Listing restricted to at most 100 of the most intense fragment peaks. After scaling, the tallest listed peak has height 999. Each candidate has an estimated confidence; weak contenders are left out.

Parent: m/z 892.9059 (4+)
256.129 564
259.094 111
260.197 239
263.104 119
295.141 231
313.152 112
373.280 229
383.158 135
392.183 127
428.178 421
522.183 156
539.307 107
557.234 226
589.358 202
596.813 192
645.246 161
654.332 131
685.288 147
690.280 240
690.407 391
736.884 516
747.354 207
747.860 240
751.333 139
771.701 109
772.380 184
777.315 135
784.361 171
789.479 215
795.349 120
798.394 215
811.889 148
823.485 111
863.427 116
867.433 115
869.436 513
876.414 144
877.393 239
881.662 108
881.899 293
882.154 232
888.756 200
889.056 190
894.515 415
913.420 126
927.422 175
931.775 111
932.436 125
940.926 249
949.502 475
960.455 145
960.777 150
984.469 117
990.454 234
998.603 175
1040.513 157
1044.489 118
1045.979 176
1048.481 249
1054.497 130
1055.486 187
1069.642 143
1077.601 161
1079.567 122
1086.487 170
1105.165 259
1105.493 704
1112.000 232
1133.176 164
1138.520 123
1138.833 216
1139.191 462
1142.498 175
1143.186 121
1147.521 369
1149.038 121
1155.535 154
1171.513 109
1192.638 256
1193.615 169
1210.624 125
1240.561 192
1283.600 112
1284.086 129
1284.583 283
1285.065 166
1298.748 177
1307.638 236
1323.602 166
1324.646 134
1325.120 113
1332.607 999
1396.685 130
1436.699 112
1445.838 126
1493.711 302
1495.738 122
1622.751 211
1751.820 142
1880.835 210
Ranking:
  (+57.02)-PTGDFDSKPSWADQVEEEGEDDKC(+57.02)VTSELLK | likely, 80%
Measured neutral mass: 3567.594 Da
Fragment matches: 260.197 y2, 373.280 y3, 589.358 y5, 690.407 y6, 789.479 y7, 949.502 y8, 1077.601 y9, 539.307 y9²⁺, 1192.638 y10, 596.813 y10²⁺, 1307.638 y11, 654.332 y11²⁺, 1436.699 y12, 1493.711 y13, 747.354 y13²⁺, 1622.751 y14, 811.889 y14²⁺, 1751.820 y15, 876.414 y15²⁺, 1880.835 y16, 940.926 y16²⁺, 990.454 y17²⁺, 1054.497 y18²⁺, 1112.000 y19²⁺, 1147.521 y20²⁺, 1240.561 y21²⁺, 1284.086 y22²⁺, 1332.607 y23²⁺, 960.455 y25³⁺, 1105.165 y29³⁺, 1138.833 y30³⁺, 256.129 b2, 313.152 b3, 428.178 b4, 690.280 b6, 777.315 b7, 795.349 b14²⁺, 1045.979 y18-NH3²⁺, 1138.520 y20-H2O²⁺, 1323.602 y23-H2O²⁺, 295.141 b3-H2O, 557.234 b5-H2O, 259.094 EE internal, 263.104 DF internal, 747.860 y13²⁺ iso1, 1105.493 y29³⁺ iso1, 1284.583 y22²⁺ iso1

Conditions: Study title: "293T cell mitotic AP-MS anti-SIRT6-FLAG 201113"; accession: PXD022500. The sample analysed here came from Homo sapiens. The sample: strain: HEK293T; material: cells; treatment: paclitaxel (mitotic arrest); time: mitosis; medium: DMEM with 10% fetal bovine serum; extract: anti-FLAG immunoprecipitation, in-gel digest. Digestion of the proteins employed trypsin. The fragmentation method was HCD, and the measurements were made on Q Exactive HF.